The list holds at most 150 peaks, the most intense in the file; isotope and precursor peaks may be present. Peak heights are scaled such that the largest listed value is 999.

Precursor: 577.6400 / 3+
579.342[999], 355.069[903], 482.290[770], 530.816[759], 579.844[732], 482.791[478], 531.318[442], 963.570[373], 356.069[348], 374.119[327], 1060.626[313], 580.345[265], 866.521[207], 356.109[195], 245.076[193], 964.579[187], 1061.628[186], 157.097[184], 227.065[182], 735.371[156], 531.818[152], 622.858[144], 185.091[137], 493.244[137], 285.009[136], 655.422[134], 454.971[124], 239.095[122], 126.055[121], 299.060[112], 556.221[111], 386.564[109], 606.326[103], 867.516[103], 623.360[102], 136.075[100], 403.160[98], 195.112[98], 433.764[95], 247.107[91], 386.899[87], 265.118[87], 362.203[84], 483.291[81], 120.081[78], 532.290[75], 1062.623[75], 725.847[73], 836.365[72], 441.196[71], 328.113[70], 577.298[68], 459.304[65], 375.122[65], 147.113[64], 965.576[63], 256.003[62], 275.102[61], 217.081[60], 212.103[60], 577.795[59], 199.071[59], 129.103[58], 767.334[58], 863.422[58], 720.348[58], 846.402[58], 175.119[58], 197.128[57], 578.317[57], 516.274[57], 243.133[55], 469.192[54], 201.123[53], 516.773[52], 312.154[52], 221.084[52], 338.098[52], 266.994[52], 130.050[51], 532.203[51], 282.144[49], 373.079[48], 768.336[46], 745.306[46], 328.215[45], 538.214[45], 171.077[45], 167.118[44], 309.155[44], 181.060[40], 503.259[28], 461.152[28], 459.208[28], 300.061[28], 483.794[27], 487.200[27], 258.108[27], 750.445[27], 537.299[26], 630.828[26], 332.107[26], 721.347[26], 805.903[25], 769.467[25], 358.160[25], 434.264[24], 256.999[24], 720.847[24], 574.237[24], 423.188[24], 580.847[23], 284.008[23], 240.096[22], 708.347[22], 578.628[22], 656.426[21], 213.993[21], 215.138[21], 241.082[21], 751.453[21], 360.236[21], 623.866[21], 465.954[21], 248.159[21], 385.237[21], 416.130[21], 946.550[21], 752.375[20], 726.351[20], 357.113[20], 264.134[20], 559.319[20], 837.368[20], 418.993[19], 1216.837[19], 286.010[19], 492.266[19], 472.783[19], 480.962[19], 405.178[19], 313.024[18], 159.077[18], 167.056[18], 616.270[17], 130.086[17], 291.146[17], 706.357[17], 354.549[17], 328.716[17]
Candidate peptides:
#1 EDEISPPPPNPVVKGR, almost certain
Matched intensity: 61%; Bond coverage: 12 of 15; Source protein: cAMP-dependent protein kinase type I-alpha regulatory subunit (PRKAR1A, P10644); Measured neutral mass: 1729.898 Da
Annotated peaks: 579.342 -> y11(2+) | 482.290 -> y9(2+) | 530.816 -> y10(2+) | 579.844 -> y11(2+) M+1 | 482.791 -> y9(2+) M+1 | 531.318 -> y10(2+) M+1 | 963.570 -> y9 | 374.119 -> b3 | 1060.626 -> y10 | 580.345 -> y11(2+) M+2 | 866.521 -> y8 | 356.109 -> b3-H2O | 245.076 -> b2 | 964.579 -> y9 M+1 | 1061.628 -> y10 M+1 | 157.097 -> int SP-CO | 227.065 -> b2-H2O | 531.818 -> y10(2+) M+2 | 622.858 -> y12(2+) | 185.091 -> int SP | 655.422 -> y6 | 556.221 -> b5-H2O | 623.360 -> y12(2+) M+1 | 195.112 -> int PP | 433.764 -> y8(2+) | 483.291 -> y9(2+) M+2 | 1062.623 -> y10 M+2 | 459.304 -> y4 | 375.122 -> b3 M+1 | 965.576 -> y9 M+2 | 217.081 -> a2 | 212.103 -> int PN | 175.119 -> y1 | 197.128 -> int PV | 243.133 -> int EI | 469.192 -> b4-H2O | 201.123 -> int IS | 282.144 -> int SPP | 328.215 -> y6(2+) | 167.118 -> int PP-CO | 309.155 -> int PPN | 503.259 -> int PPPPN | 459.208 -> a4 | 483.794 -> y9(2+) M+3 | 487.200 -> b4 | 769.467 -> y7 | 358.160 -> int DEI | 434.264 -> y8(2+) M+1 | 574.237 -> b5 | 580.847 -> y11(2+) M+3 | 656.426 -> y6 M+1 | 215.138 -> int EI-CO | 360.236 -> y3 | 623.866 -> y12(2+) M+2 | 385.237 -> y7(2+) | 946.550 -> y9-NH3 | 357.113 -> b3-H2O M+1 | 264.134 -> int SPP-H2O | 328.716 -> y6(2+) M+1

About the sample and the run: Biological source: Homo sapiens. The proteins had been digested by trypsin. Method used for fragmentation: HCD.